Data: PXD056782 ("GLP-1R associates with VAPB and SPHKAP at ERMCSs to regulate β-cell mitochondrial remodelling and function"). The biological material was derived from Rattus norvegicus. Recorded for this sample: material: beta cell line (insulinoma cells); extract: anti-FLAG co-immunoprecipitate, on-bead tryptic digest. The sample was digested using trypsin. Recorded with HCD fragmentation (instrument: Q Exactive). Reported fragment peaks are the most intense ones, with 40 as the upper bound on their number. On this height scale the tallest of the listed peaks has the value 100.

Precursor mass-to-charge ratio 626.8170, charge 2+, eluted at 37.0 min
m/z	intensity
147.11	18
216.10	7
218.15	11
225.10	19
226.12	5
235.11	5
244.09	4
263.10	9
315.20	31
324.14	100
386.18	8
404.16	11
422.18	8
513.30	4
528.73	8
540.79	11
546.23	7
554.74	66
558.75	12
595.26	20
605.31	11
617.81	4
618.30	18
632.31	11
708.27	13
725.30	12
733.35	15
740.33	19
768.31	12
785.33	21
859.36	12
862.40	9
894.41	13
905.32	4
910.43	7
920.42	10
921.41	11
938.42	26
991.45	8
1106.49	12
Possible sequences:
1) (carb)-EGRPQEPTPAK, probability 80%
2) none of these, probability 20%
Measured neutral mass: 1251.619 Da
Fragment ions:
147.11  y1
218.15  y2
315.20  y3
513.30  y5
540.79  y10++
386.18  b3
740.33  b6
938.42  b8
920.42  b8-H2O
921.41  b8-NH3
910.43  a8
617.81  p-H2O++
618.30  p-NH3++